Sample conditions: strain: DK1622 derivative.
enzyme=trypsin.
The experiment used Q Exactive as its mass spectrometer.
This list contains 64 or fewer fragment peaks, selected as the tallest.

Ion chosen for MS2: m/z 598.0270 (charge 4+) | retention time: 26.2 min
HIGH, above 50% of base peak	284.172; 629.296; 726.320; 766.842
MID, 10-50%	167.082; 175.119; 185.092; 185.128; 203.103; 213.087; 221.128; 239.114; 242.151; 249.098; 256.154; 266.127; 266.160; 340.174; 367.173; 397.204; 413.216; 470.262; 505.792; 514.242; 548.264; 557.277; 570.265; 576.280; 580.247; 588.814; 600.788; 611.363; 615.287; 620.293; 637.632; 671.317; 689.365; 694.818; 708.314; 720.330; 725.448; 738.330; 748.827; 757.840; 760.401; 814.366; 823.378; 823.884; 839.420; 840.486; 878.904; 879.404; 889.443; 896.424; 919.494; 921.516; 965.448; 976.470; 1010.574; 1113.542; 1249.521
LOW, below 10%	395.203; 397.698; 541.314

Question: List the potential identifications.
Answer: ETFTHQLGSMGSHSEALYEHK [confident, 99%]

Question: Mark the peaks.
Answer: internal AL at 185.13 | a2 at 203.10 | b2-18 at 213.09 | internal TH at 239.11 | internal QL at 242.15 | internal HQ at 266.13 | y2-18 at 266.16 | y2 at 284.17 | internal THQ at 367.17 | y3-18 at 395.20 | y3 at 413.22 | internal FTHQ at 514.24 | y9-18^2 at 548.26 | y9^2 at 557.28 | y4 at 576.28 | y10^2 at 600.79 | y11-18^2 at 620.29 | y11^2 at 629.30 | y17^3 at 637.63 | y18^3 at 671.32 | y5 at 689.37 | y12^2 at 694.82 | y19^3 at 720.33 | b6-18 at 726.32 | y13^2 at 738.33 | y14-18^2 at 757.84 | y6 at 760.40 | y14^2 at 766.84 | y15^2 at 823.38 | y15^2+i at 823.88 | b7-18 at 839.42 | y16-17^2 at 878.90 | y16-17^2+i at 879.40 | y7 at 889.44 | b8-18 at 896.42 | y8 at 976.47 | y9 at 1113.54

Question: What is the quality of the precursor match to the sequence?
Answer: The mass error is -0.7 ppm, as the calculated m/z is 598.0274.